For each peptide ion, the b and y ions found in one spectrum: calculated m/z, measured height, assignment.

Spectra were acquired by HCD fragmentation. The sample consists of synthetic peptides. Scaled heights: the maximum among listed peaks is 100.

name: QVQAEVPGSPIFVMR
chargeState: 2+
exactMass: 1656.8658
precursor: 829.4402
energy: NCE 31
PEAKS
175.119 -> I=16 y1
228.134 -> I=16 b2
356.193 -> I=8 b3
405.228 -> I=2 y3
427.230 -> I=6 b4
551.807 -> I=1 y10++
556.273 -> I=13 b5
655.341 -> I=4 b6
665.380 -> I=1 y5
752.394 -> I=6 b7
762.433 -> I=3 y6
809.415 -> I=1 b8
849.465 -> I=5 y7
906.487 -> I=1 y8
1003.539 -> I=100 y9
1102.608 -> I=20 y10
1231.650 -> I=9 y11
1302.688 -> I=13 y12
1430.746 -> I=4 y13
1483.761 -> I=1 b14
//

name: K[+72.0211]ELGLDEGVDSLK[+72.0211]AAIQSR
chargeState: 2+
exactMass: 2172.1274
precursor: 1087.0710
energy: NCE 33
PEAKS
175.119 -> I=35 y1
262.151 -> I=25 y2
330.166 -> I=84 b2
390.210 -> I=42 y3
443.250 -> I=41 b3
500.271 -> I=17 b4
503.294 -> I=31 y4
574.331 -> I=48 y5
645.368 -> I=62 y6
728.383 -> I=9 b6
845.484 -> I=49 y7
892.470 -> I=5 b16++
958.568 -> I=19 y8
1045.600 -> I=100 y9
1160.627 -> I=85 y10
1259.695 -> I=24 y11
1316.717 -> I=84 y12
1445.759 -> I=56 y13
1560.786 -> I=72 y14
1673.870 -> I=23 y15
1730.892 -> I=41 y16
1843.976 -> I=17 y17
//

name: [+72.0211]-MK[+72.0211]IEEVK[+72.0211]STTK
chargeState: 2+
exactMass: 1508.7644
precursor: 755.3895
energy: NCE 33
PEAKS
147.113 -> I=8 y1
204.069 -> I=9 b1
248.160 -> I=8 y2
349.208 -> I=10 y3
368.216 -> I=1 y6++
404.185 -> I=100 b2
436.240 -> I=36 y4
517.269 -> I=14 b3
636.356 -> I=34 y5
646.312 -> I=5 b4
682.337 -> I=2 b10++
735.425 -> I=20 y6
775.354 -> I=3 b5
864.467 -> I=30 y7
874.423 -> I=3 b6
993.510 -> I=82 y8
1106.594 -> I=65 y9
1306.710 -> I=5 y10
//

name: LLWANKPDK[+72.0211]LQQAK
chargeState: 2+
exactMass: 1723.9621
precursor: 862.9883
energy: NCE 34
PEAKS
147.113 -> I=14 y1
218.150 -> I=14 y2
227.175 -> I=18 b2
346.208 -> I=9 y3
413.255 -> I=19 b3
474.267 -> I=9 y4
484.292 -> I=14 b4
500.277 -> I=4 y8++
587.351 -> I=9 y5
749.904 -> I=23 y12++
787.467 -> I=18 y6
806.446 -> I=9 y13++
999.547 -> I=100 y8
1127.642 -> I=19 y9
1241.685 -> I=27 y10
1251.710 -> I=5 b10
1312.722 -> I=22 y11
1498.801 -> I=10 y12
//

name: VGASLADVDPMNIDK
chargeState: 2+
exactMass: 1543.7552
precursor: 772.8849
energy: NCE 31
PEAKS
147.113 -> I=100 y1
157.097 -> I=66 b2
228.134 -> I=36 b3
262.140 -> I=28 y2
315.166 -> I=38 b4
428.250 -> I=21 b5
489.267 -> I=14 y4
499.287 -> I=12 b6
615.805 -> I=3 y11++
659.321 -> I=6 y12++
694.840 -> I=3 y13++
713.383 -> I=18 b8
717.360 -> I=69 y6
723.351 -> I=2 y14++
828.410 -> I=16 b9
832.387 -> I=28 y7
931.455 -> I=32 y8
1046.482 -> I=32 y9
1056.503 -> I=2 b11
1117.519 -> I=37 y10
1230.604 -> I=5 y11
1317.635 -> I=2 y12
1398.657 -> I=6 b14
1445.694 -> I=3 y14
//

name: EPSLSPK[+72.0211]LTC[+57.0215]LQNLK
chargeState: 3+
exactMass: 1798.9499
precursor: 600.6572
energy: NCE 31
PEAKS
147.113 -> I=91 y1
227.103 -> I=22 b2
260.197 -> I=60 y2
308.195 -> I=1 y5++
374.240 -> I=62 y3
388.210 -> I=5 y6++
406.213 -> I=25 b7++
462.755 -> I=25 b8++
502.298 -> I=100 y4
513.279 -> I=52 b9++
514.251 -> I=90 b5
615.382 -> I=100 y5
811.420 -> I=62 b7
835.961 -> I=29 y14++
876.461 -> I=3 y7
924.504 -> I=19 b8
989.545 -> I=3 y8
1185.582 -> I=2 b10
//

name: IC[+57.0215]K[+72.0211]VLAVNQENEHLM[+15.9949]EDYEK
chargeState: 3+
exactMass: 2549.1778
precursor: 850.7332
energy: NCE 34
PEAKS
147.113 -> I=100 y1
276.155 -> I=49 y2
439.219 -> I=72 y3
683.288 -> I=29 y5
830.324 -> I=26 y6
847.852 -> I=61 y13++
932.905 -> I=51 y15++
943.408 -> I=54 y7
989.447 -> I=42 y16++
1080.467 -> I=45 y8
1452.595 -> I=28 y11
1694.696 -> I=46 y13
//

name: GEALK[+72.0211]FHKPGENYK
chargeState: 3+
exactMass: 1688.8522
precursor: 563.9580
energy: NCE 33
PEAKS
147.113 -> I=15 y1
187.071 -> I=76 b2
258.108 -> I=29 b3
310.176 -> I=7 y2
354.172 -> I=9 y6++
371.193 -> I=2 b4
418.219 -> I=6 y7++
424.219 -> I=8 y3
486.749 -> I=13 y8++
553.262 -> I=1 y4
560.283 -> I=20 y9++
610.283 -> I=9 y5
660.341 -> I=70 y10++
690.849 -> I=4 b12++
707.336 -> I=100 y6
716.883 -> I=38 y11++
718.377 -> I=2 b6
752.401 -> I=60 y12++
835.431 -> I=27 y7
972.490 -> I=18 y8
983.531 -> I=1 b8
1080.584 -> I=3 b9
1119.558 -> I=17 y9
1319.674 -> I=3 y10
//

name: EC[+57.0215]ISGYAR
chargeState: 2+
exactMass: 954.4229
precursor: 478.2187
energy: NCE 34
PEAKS
175.119 -> I=23 y1
246.156 -> I=7 y2
290.081 -> I=15 b2
409.219 -> I=5 y3
466.241 -> I=30 y4
553.273 -> I=100 y5
666.357 -> I=50 y6
826.388 -> I=4 y7
//

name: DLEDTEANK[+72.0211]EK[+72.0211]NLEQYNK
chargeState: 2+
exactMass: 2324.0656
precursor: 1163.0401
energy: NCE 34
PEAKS
229.118 -> I=95 b2
261.156 -> I=76 y2
358.161 -> I=87 b3
424.219 -> I=83 y3
552.278 -> I=60 y4
574.235 -> I=64 b5
681.320 -> I=96 y5
794.404 -> I=67 y6
908.447 -> I=83 y7
1108.563 -> I=64 y8
1237.606 -> I=100 y9
1437.722 -> I=61 y10
1551.765 -> I=52 y11
//